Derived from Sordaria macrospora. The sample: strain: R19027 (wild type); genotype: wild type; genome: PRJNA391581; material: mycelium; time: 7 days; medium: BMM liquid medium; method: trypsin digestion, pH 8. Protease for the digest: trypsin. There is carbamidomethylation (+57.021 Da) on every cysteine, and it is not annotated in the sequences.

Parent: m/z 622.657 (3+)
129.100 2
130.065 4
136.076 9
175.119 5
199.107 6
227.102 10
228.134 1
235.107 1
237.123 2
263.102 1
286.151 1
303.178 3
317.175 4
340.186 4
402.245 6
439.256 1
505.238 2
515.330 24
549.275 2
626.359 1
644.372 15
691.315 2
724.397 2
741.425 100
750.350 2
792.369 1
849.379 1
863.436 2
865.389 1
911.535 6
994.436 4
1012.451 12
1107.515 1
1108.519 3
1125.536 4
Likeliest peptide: FDNKWTYGLPELVQR [0.99]
Modified residues: none
Theoretical neutral mass: 1864.9472 Da
Explained intensity: 92%
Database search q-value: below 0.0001
Source protein: N-acetyltransferase domain-containing protein (SMACR_01258, A0A8S8ZUM6)
Taxon: Sordaria macrospora
Precursor neutral mass: 1864.949 Da
Peak identities:
mz,ion
175.12,y1+
303.18,y2+
402.25,y3+
515.33,y4+
644.37,y5+
741.43,y6+
911.54,y8+
263.10,b2+
505.24,b4+
691.32,b5+
792.37,b6+
1012.45,b8+
1125.54,b9+
286.15,y2-NH3+
626.36,y5-H2O+
724.40,y6-NH3+
994.44,b8-H2O+
1107.52,b9-H2O+
1108.52,b9-NH3+
235.11,a2+
199.11,internal-PE-CO
227.10,internal-PE
228.13,internal-VQ
340.19,internal-LPE
439.26,internal-PELV
136.08,imm. Y